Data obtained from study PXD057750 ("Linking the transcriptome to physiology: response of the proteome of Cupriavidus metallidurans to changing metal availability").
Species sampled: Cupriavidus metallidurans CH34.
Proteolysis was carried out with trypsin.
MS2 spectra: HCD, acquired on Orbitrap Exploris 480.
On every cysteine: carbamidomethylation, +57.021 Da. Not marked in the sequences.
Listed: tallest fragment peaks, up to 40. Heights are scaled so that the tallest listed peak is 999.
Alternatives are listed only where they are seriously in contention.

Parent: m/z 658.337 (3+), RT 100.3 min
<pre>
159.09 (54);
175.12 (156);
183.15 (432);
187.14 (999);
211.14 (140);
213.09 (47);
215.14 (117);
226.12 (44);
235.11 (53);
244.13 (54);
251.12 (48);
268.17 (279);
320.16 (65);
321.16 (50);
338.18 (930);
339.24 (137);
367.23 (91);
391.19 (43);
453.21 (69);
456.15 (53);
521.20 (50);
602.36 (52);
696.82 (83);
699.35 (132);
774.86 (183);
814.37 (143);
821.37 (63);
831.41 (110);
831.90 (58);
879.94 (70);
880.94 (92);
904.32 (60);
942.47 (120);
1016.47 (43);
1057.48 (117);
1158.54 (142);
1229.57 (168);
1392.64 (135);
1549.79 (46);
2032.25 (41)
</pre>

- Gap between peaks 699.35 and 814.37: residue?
  The match is aspartate (D): gap 115.02, residue mass 115.03.

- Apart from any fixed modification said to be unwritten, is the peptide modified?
  No, nothing to report.

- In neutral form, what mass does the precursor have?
  1971.989 Da, where the mass equals 3 times (m/z − 1.00728).

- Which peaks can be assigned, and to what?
    175.12 y1 +R
  338.18 y2 +Y
  453.21 y3 +D
  699.35 y5 +FV
  814.37 y6 +D
  942.47 y7 +K
  1158.54 y9 +TD
  1229.57 y10 +A
  1392.64 y11 +Y
  696.82 y11 2+
  774.86 y13 2+ +GV
  831.41 y14 2+ +L
  879.94 y15 2+ +P
  215.14 b2 +TL
  321.16 y2-NH3
  187.14 a2
  183.15 int. LP-CO
  211.14 int. LP
  235.11 int. YA
  244.13 int. DK
  268.17 int. PLG
  320.16 int. GVY
  367.23 int. PLGV

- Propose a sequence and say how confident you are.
  TLPLGVYATDKDFVDYR (99%)

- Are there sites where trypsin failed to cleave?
  Uncut after K11; total 1.

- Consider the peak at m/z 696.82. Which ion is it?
  m/z 696.82 is due to y11 2+, that is, the last 11 residues (YATDKDFVDYR), charge 2+.